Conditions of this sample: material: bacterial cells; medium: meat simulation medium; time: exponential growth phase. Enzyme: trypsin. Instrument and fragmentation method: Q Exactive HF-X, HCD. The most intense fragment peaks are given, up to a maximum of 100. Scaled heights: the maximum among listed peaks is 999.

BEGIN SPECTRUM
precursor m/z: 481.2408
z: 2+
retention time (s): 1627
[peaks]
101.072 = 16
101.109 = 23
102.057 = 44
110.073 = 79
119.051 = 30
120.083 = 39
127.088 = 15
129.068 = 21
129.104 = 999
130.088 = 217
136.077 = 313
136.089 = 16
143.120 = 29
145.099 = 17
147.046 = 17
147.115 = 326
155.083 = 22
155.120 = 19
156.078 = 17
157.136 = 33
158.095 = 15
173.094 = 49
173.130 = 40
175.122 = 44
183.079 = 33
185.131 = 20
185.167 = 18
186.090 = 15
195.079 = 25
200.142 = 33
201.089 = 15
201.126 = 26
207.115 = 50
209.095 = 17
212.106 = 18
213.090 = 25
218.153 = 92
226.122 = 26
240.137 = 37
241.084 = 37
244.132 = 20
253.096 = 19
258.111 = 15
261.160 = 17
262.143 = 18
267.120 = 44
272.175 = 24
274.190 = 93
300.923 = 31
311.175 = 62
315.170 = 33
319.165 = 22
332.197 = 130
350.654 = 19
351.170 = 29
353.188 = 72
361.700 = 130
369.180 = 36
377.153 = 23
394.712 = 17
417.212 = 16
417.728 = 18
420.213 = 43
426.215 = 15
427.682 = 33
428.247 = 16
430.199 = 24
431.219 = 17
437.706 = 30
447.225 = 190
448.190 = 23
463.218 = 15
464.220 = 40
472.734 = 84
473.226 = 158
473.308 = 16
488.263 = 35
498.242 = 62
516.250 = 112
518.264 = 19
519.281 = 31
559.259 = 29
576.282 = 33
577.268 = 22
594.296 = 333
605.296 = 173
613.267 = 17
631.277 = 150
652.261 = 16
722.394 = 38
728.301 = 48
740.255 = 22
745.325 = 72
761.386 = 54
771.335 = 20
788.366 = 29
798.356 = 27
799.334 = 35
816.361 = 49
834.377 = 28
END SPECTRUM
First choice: EAGVSEDVR - 85%
Error: +16.4 ppm | Explained intensity: 9% | Bond coverage: 6 of 8 | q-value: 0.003 | Protein match: Small ribosomal subunit protein uS13 (rpsM, A0AB35FZL1) | Position in protein: 36-44 | Peptide ends: one end was not made by the enzyme
Assignments: 605.296 is y5, 274.190 is y2, 761.386 is y7, 173.094 is a2, 175.122 is y1, 102.057 is a1, 183.079 is b2-H2O, 518.264 is y4, 158.095 is y1-NH3, 258.111 is b3, 201.089 is b2